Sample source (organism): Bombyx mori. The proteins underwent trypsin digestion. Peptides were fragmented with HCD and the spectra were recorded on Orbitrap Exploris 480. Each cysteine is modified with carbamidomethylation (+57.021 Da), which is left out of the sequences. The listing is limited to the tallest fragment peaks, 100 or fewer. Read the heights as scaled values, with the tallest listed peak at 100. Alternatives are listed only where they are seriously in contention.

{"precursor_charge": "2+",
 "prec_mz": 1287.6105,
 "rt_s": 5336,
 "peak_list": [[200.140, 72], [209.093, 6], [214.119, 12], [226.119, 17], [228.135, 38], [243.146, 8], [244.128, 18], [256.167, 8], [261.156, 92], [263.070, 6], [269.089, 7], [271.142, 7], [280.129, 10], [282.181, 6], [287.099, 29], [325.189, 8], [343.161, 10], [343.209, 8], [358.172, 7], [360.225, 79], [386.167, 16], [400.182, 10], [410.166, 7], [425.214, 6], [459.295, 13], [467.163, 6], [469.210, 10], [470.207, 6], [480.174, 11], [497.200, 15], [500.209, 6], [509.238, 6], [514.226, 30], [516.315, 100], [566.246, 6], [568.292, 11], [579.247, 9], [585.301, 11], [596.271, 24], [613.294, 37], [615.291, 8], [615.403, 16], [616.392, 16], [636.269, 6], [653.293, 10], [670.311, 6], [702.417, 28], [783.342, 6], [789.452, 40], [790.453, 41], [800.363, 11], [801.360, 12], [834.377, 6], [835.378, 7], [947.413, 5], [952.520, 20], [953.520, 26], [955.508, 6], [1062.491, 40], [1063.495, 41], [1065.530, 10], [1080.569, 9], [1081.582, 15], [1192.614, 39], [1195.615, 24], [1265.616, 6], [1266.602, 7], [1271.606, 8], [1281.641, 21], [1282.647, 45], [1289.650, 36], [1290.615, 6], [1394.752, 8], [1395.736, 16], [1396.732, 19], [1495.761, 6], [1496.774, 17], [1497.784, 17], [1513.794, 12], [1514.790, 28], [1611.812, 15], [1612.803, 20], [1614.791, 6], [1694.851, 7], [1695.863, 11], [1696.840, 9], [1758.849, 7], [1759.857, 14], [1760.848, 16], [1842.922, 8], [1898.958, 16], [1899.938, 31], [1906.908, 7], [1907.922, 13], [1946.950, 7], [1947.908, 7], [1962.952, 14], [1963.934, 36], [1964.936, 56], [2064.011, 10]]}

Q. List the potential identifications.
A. NIDGNVGFM[+15.9949]DTLSNQYSSVGVVNK (99%)

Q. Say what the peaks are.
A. a(2) 200.140 | b(2) 228.135 | y(2)-H2O 243.146 | y(2)-NH3 244.128 | internal-VGV 256.167 | y(2) 261.156 | internal-GNV 271.142 | internal-DGN 287.099 | b(3) 343.161 | y(3) 360.225 | internal-DGNV 386.167 | b(4) 400.182 | y(4) 459.295 | internal-GFM[+15.9949]D 467.163 | b(5)-NH3 497.200 | b(5) 514.226 | y(5) 516.315 | a(6) 585.301 | b(6)-NH3 596.271 | b(6) 613.294 | b(7)-NH3 653.293 | b(7) 670.311 | y(7) 702.417 | y(8) 789.452 | y(8) isotope 790.453 | b(8)-NH3 800.363 | y(9) 952.520 | y(10) 1080.569 | y(12) 1281.641 | y(14) 1495.761

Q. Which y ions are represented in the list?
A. y2, y3, y4, y5, y7, y8, y9, y10, y12 and y14.